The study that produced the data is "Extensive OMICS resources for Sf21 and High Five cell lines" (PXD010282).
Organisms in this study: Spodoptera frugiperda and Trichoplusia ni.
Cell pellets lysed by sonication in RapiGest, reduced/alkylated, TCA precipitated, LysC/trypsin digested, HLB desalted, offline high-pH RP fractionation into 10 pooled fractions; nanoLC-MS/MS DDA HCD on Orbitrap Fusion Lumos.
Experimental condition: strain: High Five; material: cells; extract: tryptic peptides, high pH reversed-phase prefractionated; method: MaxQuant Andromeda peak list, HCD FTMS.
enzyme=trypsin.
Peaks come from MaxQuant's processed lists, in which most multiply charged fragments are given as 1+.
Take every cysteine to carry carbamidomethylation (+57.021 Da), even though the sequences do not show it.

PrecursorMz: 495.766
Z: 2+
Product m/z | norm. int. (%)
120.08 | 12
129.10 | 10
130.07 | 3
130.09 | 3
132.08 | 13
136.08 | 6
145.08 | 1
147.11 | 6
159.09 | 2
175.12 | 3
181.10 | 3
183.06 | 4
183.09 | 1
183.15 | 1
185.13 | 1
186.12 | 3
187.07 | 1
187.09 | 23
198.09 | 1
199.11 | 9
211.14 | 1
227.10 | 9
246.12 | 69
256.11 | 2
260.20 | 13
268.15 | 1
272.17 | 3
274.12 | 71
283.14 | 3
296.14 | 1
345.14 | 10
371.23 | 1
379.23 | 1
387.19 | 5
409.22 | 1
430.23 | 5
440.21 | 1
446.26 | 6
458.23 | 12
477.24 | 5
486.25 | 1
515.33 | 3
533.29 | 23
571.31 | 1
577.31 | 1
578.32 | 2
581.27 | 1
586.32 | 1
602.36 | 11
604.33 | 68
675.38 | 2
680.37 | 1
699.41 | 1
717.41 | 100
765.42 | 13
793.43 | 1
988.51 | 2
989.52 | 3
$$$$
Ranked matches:
  SWIASGEIK (0.99)
Formula: C45H71N11O14
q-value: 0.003
Order taken from the database: S1-W2, G6-E7
Fragment assignments:
  147.11 y1
  260.20 y2
  446.26 y4
  533.29 y5
  604.33 y6
  717.41 y7
  274.12 b2
  129.10 y1-H2O
  130.09 y1-NH3
  371.23 y3-H2O
  586.32 y6-H2O
  699.41 y7-H2O
  256.11 b2-H2O
  246.12 a2
  185.13 internal IA
  187.07 internal GE
  345.14 internal ASGE
  159.09 W immonium